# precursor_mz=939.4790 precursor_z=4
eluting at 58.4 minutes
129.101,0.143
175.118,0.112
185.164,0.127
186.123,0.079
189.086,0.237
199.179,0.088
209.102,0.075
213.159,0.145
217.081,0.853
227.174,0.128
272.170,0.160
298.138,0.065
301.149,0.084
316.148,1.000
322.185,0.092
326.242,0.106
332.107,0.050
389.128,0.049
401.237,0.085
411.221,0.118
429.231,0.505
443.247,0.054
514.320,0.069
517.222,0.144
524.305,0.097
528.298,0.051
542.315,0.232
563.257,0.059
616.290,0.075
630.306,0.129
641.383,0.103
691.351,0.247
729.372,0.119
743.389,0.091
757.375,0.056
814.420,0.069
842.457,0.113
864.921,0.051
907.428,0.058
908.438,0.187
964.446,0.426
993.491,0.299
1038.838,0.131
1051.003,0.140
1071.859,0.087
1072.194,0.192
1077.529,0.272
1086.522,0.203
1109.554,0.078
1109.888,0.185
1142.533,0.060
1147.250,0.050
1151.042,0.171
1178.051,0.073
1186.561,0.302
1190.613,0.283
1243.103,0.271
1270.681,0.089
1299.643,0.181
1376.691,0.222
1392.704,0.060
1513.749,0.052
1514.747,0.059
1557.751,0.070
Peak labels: 175.118: y1 | 563.257: y4 | 691.351: y5 | 907.428: y7 | 964.446: y8 | 1077.529: y9 | 1190.613: y10 | 1376.691: y11 | 1513.749: y12 | 757.375: y12 2+ | 864.921: y14 2+ | 908.438: y15 2+ | 993.491: y17 2+ | 1051.003: y18 2+ | 1086.522: y19 2+ | 1151.042: y20 2+ | 1186.561: y21 2+ | 1243.103: y22 2+ | 1299.643: y23 2+ | 1557.751: y28 2+ | 1038.838: y28 3+ | 1071.859: y29 3+ | 1109.554: y30 3+ | 1147.250: y31 3+ | 217.081: b2 | 316.148: b3 | 429.231: b4 | 542.315: b5 | 641.383: b6 | 1270.681: b12 | 1142.533: y20-NH3 2+ | 1178.051: y21-NH3 2+ | 298.138: b3-H2O | 411.221: b4-H2O | 524.305: b5-H2O | 189.086: a2 | 401.237: a4 | 514.320: a5 | 185.164: VL-CO internal | 186.123: GK internal | 199.179: LL-CO internal | 213.159: VL internal | 227.174: LL internal | 301.149: DGK internal | 326.242: VLL internal | 332.107: SED internal | 389.128: SEDG internal | 1072.194: y29 3+ isotope | 1109.888: y30 3+ isotope | 1514.747: y12 isotope
Peptide candidates:
1. SEVLLVSEDGKILAEADGLSTNHWLIGTDKC[Carbamidomethyl]VER | 0.99
Modified residues: carbamidomethylation on C31
Chemical formula: C162H264N44O56S
Error: -0.4 ppm
Explained intensity: 87%

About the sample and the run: The sample originates from Homo sapiens. Recorded for this sample: clinical group: histologically normal; time: fetal; material: heart; extract: basic reversed-phase peptide fractionation; method: basic reversed-phase fractionation, LTQ Orbitrap Elite; fraction: 08. The protease used was trypsin. Acquired with HCD fragmentation.